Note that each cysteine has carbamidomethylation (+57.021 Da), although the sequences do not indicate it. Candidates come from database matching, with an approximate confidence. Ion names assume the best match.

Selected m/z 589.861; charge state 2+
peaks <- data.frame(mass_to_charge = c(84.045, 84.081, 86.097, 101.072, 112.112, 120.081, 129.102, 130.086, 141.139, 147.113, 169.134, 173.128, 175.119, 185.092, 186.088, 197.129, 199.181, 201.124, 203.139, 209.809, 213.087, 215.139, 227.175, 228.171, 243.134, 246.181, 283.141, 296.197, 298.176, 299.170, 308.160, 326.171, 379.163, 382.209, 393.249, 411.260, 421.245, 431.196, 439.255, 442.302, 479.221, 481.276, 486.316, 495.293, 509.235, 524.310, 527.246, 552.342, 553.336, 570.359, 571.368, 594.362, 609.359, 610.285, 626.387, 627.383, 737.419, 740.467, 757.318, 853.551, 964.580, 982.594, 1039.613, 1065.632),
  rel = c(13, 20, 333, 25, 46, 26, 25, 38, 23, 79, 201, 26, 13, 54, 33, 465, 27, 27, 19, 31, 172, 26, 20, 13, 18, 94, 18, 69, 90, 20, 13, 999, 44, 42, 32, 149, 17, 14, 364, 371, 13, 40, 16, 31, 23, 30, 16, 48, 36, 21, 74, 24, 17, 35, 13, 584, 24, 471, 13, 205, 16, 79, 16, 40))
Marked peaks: 326.171: b3, 627.383: y6, 740.467: y7, 197.129: b2, 442.302: y4, 439.255: b4, 86.097: immonium L/I, 853.551: y8, 169.134: a2, 411.260: a4, 246.181: y2, 298.176: a3, 982.594: y9, 147.113: y1, 296.197: PVV internal, 552.342: b5, 112.112: a1, 382.209: GQPV internal, 130.086: y1-NH3, 553.336: y5-NH3, 186.088: GQ internal, 199.181: LL-CO internal, 215.139: EL-CO internal, 129.102: y1-H2O, 101.072: immonium Q, 737.419: b7, 570.359: y5, 84.081: immonium K-NH3, 299.170: LGQ internal, 227.175: LL internal, 283.141: GQP internal, 243.134: EL internal, 421.245: b4-H2O, 609.359: b6, 964.580: y9-H2O, 1039.613: y10, 308.160: b3-H2O, 84.045: immonium E-H2O, 228.171: y2-H2O
Leading candidate: (+26.02)-LGELLGQPVVK 85%
Modifications: an acetaldehyde adduct on the N-terminus
Organism: Synechocystis sp.
Order taken from the database: P8-V9

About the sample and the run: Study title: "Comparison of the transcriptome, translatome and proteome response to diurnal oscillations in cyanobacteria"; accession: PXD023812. Sampled organism(s): Synechocystis sp. PCC 6803 substr. GT-I. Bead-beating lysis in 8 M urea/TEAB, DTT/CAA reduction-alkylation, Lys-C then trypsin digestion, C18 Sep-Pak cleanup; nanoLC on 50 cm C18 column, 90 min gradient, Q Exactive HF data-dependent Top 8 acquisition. Conditions of this sample: strain: PCC 6803 substrain GT-I; material: cells; medium: BG-11; setting: turbidostat photobioreactor, artificial day-night light regime, 7% CO2. Protease: trypsin. Spectra were recorded on Q Exactive HF using HCD fragmentation.